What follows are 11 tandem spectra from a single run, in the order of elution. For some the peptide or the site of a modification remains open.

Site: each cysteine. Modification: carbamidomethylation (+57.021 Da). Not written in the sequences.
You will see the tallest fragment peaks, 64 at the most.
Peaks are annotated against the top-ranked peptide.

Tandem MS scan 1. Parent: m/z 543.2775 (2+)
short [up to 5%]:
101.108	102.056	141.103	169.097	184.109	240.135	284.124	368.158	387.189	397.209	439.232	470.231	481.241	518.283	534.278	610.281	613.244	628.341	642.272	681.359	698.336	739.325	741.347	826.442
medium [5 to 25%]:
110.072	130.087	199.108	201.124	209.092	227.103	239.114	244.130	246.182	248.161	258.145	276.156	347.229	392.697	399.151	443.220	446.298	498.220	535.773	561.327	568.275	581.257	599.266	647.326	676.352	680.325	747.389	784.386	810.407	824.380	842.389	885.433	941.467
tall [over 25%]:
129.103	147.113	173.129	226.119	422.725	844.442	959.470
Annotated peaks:
mz,ion
101.108,imm. K
102.056,imm. E
110.072,imm. H
129.103,y1-H2O
130.087,y1-NH3
147.113,y1
173.129,a2
201.124,b2
258.145,y2-H2O
276.156,y2
368.158,internal-THE
387.189,y3-H2O
392.697,y6 2+
439.232,b4
443.220,y7 2+
470.231,b8 2+
481.241,internal-ITHE
518.283,y4
534.278,parent-H2O 2+
568.275,b5
647.326,y5
681.359,b6
784.386,y6
810.407,b7
885.433,y7
Suggested sequence: SITHEIEEK
Confidence: 0.99
Mods: none

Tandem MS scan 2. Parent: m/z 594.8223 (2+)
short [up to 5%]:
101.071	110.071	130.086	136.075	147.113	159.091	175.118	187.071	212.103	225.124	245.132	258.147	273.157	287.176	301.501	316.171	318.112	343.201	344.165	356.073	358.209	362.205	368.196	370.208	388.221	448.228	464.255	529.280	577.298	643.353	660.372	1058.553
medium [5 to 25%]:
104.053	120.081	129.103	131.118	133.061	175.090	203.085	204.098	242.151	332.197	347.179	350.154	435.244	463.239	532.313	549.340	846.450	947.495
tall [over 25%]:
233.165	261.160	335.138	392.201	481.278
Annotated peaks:
mz,ion
101.071,imm. Q
129.103,y1-H2O
130.086,y1-NH3
147.113,y1
159.091,imm. W
225.124,b2-NH3
242.151,b2
258.147,y2-NH3
343.201,b3
362.205,y3
529.280,b4
532.313,y5
643.353,y6-NH3
660.372,y6
846.450,y7
947.495,y8
Suggested sequence: LQTWQGLSQK
Confidence: 0.90
Mods: none; Protein match: Zinc finger and BTB domain-containing protein 11 (ZBTB11, A0A8V0XRC7); Location: 90-99

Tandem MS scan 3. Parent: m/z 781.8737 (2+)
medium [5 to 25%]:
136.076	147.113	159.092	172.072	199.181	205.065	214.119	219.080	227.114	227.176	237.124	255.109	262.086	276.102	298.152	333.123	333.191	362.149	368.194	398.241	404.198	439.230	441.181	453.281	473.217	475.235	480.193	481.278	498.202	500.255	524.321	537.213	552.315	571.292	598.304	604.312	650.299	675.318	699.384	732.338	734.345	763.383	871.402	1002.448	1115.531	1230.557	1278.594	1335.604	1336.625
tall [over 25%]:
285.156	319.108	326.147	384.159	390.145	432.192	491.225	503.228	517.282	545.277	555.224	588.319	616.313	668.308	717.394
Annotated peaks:
mz,ion
136.076,imm. Y
147.113,y1
159.092,imm. W
214.119,b2
285.156,b3
333.191,y2
675.318,y11 2+
732.338,y12 2+
734.345,y6
871.402,y7
1002.448,y8
1115.531,y9
1230.557,b11
1278.594,y10
Suggested sequence: VNAYLMHDTANWK
Confidence: 0.90
Mods: none; Protein match: Non-lysosomal glucosylceramidase (GBA2, A0A8V0Y789); Location: 549-561

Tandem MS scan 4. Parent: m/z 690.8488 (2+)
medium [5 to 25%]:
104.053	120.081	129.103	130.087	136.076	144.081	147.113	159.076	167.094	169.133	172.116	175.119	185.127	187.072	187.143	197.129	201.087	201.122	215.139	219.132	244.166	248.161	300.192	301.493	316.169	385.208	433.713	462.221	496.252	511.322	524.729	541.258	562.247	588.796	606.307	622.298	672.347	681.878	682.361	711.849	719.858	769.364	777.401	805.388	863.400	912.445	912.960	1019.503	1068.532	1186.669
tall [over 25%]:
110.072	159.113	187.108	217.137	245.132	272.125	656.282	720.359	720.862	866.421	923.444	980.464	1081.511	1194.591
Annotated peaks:
mz,ion
136.076,imm. Y
159.076,internal-TG
159.113,a2
175.119,y1
187.108,b2
187.143,internal-LT-CO
197.129,internal-LT-H2O
215.139,internal-LT
300.192,b3
433.713,y7 2+
462.221,y8 2+
496.252,y4
541.258,y10 2+
588.796,y11-H2O 2+
656.282,y5
769.364,y6
866.421,y7
923.444,y8
980.464,y9
1081.511,y10
1194.591,y11
Suggested sequence: SVLTGGPLCGTYR
Confidence: 0.99
Mods: only the fixed ones; Protein match: Carbonic anhydrase (CA13, A0A1D5NX31); Location: 76-88

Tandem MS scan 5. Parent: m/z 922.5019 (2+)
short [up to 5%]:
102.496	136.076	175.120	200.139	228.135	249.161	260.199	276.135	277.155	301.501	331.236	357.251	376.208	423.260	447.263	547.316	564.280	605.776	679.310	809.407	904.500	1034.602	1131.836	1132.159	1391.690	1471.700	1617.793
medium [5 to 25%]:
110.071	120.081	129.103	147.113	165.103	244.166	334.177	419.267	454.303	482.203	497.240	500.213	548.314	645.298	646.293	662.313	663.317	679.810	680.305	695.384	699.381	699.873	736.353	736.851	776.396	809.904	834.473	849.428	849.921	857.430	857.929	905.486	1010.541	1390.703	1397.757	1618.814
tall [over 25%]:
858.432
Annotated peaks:
mz,ion
110.071,imm. H
129.103,y1-H2O
136.076,imm. Y
147.113,y1
249.161,a2
260.199,y2
277.155,b2
334.177,b3
357.251,y3
419.267,a4
447.263,b4
454.303,y4
564.280,internal-PEHTV
699.381,y13 2+
834.473,y8
1010.541,b9
1034.602,y10
1390.703,b13
1397.757,y13
Suggested sequence: YLGLPEHTVPGPEPPLK
Confidence: 0.99
Mods: none

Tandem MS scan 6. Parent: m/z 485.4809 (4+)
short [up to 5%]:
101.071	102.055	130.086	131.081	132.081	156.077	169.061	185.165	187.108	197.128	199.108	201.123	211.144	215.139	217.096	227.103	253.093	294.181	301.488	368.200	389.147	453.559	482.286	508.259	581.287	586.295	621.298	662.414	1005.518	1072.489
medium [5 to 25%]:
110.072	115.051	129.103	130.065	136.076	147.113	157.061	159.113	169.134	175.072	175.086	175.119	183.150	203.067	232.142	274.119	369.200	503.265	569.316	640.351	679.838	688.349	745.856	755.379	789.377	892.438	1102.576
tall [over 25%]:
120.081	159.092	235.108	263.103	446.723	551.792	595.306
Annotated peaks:
mz,ion
110.072,imm. H
120.081,imm. F
159.092,imm. W
159.113,internal-VS-CO
175.072,internal-SD-CO
175.119,y1
183.150,internal-PL-CO
187.108,internal-VS
201.123,internal-SI
203.067,internal-SD
211.144,internal-PL
232.142,y2
235.108,a2
253.093,internal-HD
263.103,b2
274.119,internal-WS
368.200,y10 3+
369.200,y3
389.147,internal-SDW
446.723,y8 2+
482.286,y4
503.265,y9 2+
551.792,y10 2+
569.316,y5
595.306,y11 2+
621.298,internal-PLHDAS
640.351,y6
679.838,y12-NH3 2+
688.349,y12 2+
745.856,y13 2+
755.379,y7
789.377,y14 2+
892.438,y8
1005.518,y9
1102.576,y10
Suggested sequence: DFVSDWSPLHDASIHGR
Confidence: 0.99
Mods: none

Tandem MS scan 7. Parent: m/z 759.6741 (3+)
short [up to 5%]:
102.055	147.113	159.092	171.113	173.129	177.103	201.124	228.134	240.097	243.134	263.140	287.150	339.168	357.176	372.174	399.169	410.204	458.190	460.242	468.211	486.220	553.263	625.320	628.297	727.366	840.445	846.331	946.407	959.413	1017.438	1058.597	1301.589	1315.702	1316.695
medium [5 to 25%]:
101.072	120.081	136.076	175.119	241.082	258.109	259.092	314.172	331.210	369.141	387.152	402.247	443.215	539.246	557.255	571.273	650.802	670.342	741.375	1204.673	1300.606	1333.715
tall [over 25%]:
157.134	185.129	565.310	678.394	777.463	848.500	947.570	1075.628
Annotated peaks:
mz,ion
101.072,a1
102.055,imm. E
147.113,y1
159.092,imm. W
287.150,a2
399.169,b3-NH3
650.802,y12 2+
846.331,b7-H2O
946.407,y8
959.413,b8-H2O
1017.438,y9
1300.606,y12
Suggested sequence: QWTMMEGLPSVASQDANM(ox)HK
Confidence: 0.60
Runners-up: something else (confidence 0.40)
Likely also present: AIEEQVAVIYAGVR (2+, m/z 759.42): y1 175.119, b2 185.129, b3 314.172, y3 331.210, y4 402.247, b4 443.215, y5 565.310, b5 571.273, b6 670.342, y6 678.394, b7 741.375, y7 777.463, b8 840.445, y8 848.500, y9 947.570, y10 1075.628, y11 1204.673, y12 1333.715

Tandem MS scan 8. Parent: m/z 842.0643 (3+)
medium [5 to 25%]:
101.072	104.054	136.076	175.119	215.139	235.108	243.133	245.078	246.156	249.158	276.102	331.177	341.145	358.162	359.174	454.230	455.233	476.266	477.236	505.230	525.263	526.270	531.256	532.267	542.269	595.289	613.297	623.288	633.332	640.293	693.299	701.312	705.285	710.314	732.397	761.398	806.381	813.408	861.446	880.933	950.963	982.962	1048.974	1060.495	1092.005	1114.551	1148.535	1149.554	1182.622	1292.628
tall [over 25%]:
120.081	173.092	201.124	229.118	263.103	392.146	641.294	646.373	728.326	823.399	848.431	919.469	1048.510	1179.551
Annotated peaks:
mz,ion
101.072,imm. Q
104.054,imm. M
120.081,imm. F
175.119,y1
201.124,a2
229.118,b2
542.269,b5-H2O
633.332,y6
732.397,y7
861.446,y8
880.933,y16 2+
950.963,y18-CH4SO 2+
982.962,y18 2+
1092.005,y20 2+
1148.535,y21 2+
1182.622,y11
Suggested sequence: VELSMGM(ox)STDFQHAIEVGSTNVR
Confidence: 0.90
Mods: oxidation on M7; Protein match: Pyridoxal phosphate homeostasis protein (PROSC, A0A8V0Z0W5); Location: 274-296
Likely also present: FDEIMEASDGIMVAR (2+, m/z 842.39): y2 246.156, b2 263.103, b3 392.146, y4 476.266, b4 505.230, y6 646.373, y7 761.398, y8 848.431, y9 919.469, y10 1048.510, y11 1179.551, y12 1292.628

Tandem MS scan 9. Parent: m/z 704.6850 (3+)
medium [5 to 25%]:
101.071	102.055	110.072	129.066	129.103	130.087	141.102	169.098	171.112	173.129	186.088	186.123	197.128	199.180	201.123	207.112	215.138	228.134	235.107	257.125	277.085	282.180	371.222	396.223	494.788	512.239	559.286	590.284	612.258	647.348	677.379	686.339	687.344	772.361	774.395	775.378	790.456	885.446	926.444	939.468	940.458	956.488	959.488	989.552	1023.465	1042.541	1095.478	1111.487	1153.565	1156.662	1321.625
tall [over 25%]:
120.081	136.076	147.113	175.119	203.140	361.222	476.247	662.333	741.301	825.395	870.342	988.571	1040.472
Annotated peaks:
mz,ion
101.071,imm. Q
102.055,imm. E
129.103,y1-H2O
130.087,y1-NH3
136.076,imm. Y
147.113,y1
257.125,internal-AGQ
277.085,b2
512.239,y8-NH3 2+
590.284,b5
662.333,y5
774.395,b7
825.395,y6
926.444,y7
959.488,b9
1023.465,y8-NH3
1040.472,y8
1153.565,y9
1321.625,y11-NH3
Suggested sequence: M(ox)ESLLIAGQINTYCQNIK
Confidence: 0.99
Mods: oxidation on M1; Protein match: Eukaryotic translation initiation factor 3 subunit H (EIF3H, Q5ZLE6); Location: 310-327

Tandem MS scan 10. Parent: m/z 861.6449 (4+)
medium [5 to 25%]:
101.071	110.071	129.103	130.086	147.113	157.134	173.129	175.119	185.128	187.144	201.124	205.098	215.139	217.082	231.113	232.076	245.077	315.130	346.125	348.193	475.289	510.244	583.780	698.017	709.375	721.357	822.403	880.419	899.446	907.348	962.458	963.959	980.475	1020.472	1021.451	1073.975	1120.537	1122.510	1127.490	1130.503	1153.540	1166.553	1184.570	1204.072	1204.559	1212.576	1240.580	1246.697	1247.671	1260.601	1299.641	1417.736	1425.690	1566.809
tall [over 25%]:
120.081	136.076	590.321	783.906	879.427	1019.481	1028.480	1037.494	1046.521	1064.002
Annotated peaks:
mz,ion
101.071,imm. Q
110.071,imm. H
120.081,imm. F
129.103,y1-H2O
130.086,y1-NH3
147.113,y1
157.134,internal-AL-CO
173.129,a2
185.128,internal-AL
187.144,internal-LT-CO
201.124,b2
205.098,internal-FG
215.139,internal-LT
217.082,internal-TD
232.076,internal-CA
245.077,internal-DE
346.125,internal-TDE
475.289,y4
510.244,y10-H2O 2+
583.780,y11-H2O 2+
590.321,y5
698.017,y19 3+
721.357,y6
822.403,y7
879.427,y8
907.348,b9
962.458,y9-H2O
980.475,y9
1019.481,y10-H2O
1020.472,y10-NH3
1037.494,y10
1046.521,y19 2+
1073.975,b20 2+
1130.503,b21 2+
1153.540,y21-NH3 2+
1166.553,y11-H2O
1184.570,y11
1204.072,y22-NH3 2+
1212.576,y22 2+
1260.601,y23-NH3 2+
Suggested sequence: VTDESSGCALTCAQFHPDGLIFGTGTMDSQIK
Confidence: 0.90
Mods: only the fixed ones; Protein match: Pre-mRNA-processing factor 19 (PRPF19, Q5ZMA2); Location: 345-376

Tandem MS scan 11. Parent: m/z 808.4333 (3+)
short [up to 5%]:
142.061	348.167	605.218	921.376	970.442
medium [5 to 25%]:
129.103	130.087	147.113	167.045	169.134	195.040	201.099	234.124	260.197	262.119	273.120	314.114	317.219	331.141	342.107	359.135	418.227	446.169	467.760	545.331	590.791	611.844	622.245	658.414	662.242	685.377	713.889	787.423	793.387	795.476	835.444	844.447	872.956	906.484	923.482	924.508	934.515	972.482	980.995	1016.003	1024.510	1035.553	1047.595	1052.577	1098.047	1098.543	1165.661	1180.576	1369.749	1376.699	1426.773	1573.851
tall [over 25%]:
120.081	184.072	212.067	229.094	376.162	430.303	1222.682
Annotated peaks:
mz,ion
129.103,y1-H2O
130.087,y1-NH3
147.113,y1
260.197,y2
418.227,b7 2+
467.760,b8 2+
590.791,y10 2+
835.444,b7
934.515,b8
970.442,y8
1047.595,b9
1180.576,y10
1376.699,y12
Suggested sequence: SQHLQLQVIPVPLDYTSEDIK
Confidence: 0.90
Mods: none; Protein match: CWF19-like protein 1 (CWF19L1, A0A8V0XYS4); Location: 411-431
Likely also present: NNFSDTGNFGFGIQEHIDLGIK (3+, m/z 808.39): b2 229.094, y3 317.219, b3 376.162, y4 430.303, y5 545.331, y6 658.414, y7 795.476, y9 1052.577, y10 1165.661, y11 1222.682, y12 1369.749, y13 1426.773, y14 1573.851

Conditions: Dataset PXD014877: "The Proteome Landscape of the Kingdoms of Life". Conditions of this sample: organism: Gallus gallus; fraction: high-pH fraction 7. The protease here was trypsin. Spectra from Q Exactive, fragmentation method HCD.